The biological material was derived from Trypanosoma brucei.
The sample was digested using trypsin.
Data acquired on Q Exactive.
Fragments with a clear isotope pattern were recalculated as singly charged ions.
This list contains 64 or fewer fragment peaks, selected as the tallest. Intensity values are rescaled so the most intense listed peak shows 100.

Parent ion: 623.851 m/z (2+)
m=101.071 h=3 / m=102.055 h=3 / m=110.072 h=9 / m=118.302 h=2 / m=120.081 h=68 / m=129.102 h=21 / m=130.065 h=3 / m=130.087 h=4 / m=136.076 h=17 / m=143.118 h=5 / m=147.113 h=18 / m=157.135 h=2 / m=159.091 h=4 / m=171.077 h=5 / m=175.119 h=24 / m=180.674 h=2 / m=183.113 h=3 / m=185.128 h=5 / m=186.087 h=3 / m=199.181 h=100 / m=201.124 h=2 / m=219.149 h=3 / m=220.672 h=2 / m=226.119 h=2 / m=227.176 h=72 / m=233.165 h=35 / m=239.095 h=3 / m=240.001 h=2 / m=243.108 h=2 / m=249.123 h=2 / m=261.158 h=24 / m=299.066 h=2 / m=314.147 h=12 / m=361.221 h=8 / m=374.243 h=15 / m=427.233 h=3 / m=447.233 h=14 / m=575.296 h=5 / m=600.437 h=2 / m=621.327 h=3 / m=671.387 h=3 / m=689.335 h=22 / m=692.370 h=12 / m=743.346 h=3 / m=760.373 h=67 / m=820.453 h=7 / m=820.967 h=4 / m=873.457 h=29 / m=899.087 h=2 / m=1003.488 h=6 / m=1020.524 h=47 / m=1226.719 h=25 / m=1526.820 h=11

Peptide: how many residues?
The peptide has 10 residues.

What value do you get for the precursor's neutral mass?
1245.687 Da, obtained as 2 × (m/z − 1.00728).

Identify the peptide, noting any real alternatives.
1) LLFLANQWNK (0.99)

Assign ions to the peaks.
- 101.07: imm. Q
- 120.08: imm. F
- 129.10: y1-H2O
- 130.09: y1-NH3
- 147.11: y1
- 157.14: internal LA-CO
- 159.09: imm. W
- 185.13: internal LA
- 186.09: internal AN
- 199.18: a2
- 227.18: b2
- 243.11: internal NQ
- 261.16: y2
- 314.15: internal ANQ
- 374.24: b3
- 447.23: y3
- 575.30: y4
- 689.34: y5
- 743.35: y6-NH3
- 760.37: y6
- 873.46: y7
- 1020.52: y8

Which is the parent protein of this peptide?
cysteine--tRNA ligase (Tb06.3A7.350, Q585F2), residues 457 to 466.

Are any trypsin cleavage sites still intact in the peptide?
None were missed.

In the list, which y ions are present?
y1, y2, y3, y4, y5, y6, y7 and y8.

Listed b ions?
b2 and b3.